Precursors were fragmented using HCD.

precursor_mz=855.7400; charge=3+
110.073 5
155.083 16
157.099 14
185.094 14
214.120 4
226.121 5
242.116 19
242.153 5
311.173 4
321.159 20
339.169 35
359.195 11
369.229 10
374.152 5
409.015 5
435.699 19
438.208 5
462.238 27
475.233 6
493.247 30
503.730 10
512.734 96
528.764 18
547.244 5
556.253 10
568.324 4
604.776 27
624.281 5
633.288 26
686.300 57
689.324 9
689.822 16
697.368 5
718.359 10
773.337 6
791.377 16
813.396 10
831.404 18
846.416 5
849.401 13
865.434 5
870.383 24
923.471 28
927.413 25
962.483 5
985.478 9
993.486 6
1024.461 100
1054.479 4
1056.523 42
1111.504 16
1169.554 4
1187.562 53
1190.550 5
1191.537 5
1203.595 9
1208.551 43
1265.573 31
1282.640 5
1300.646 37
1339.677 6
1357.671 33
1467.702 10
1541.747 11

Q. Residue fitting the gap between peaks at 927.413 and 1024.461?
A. Taking the difference yields 97.048, in agreement with proline (P), residue mass 97.053.

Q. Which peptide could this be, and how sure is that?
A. PGPSPGPGPSPGAMLGPSPGPSPGSAHSM
Chance of being right: 0.99

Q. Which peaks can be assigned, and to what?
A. 1024.461 = y11, 512.734 = y11++, 686.300 = y7, 1187.562 = b14, 1208.551 = y13, 1056.523 = b13, 1300.646 = b15, 339.169 = b4, 1357.671 = b16, 1265.573 = y14, 493.247 = b6, 604.776 = y13++, 633.288 = y14++, 927.413 = y10, 870.383 = y9, 321.159 = b4-H2O, 435.699 = y9++, 242.116 = internal GPS, 831.404 = b10, 689.822 = y15++, 155.083 = b2, 1111.504 = y12, 185.094 = internal PS, 157.099 = internal PS-CO, 1541.747 = b18, 503.730 = y11-H2O++, 813.396 = b10-H2O, 556.253 = y12++, 985.478 = b12, 475.233 = b6-H2O, 773.337 = y8, 1339.677 = b16-H2O, 374.152 = y3, 1190.550 = y13-H2O, 1282.640 = b15-H2O, 226.121 = internal PGA, 547.244 = y12-H2O++, 624.281 = y14-H2O++, 110.073 = imm(H), 311.173 = a4, 1169.554 = b14-H2O

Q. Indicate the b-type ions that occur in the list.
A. b2, b4, b6, b10, b12, b13, b14, b15, b16 and b18.

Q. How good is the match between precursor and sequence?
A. From the calculated m/z, 855.7335, an error of +7.5 ppm follows.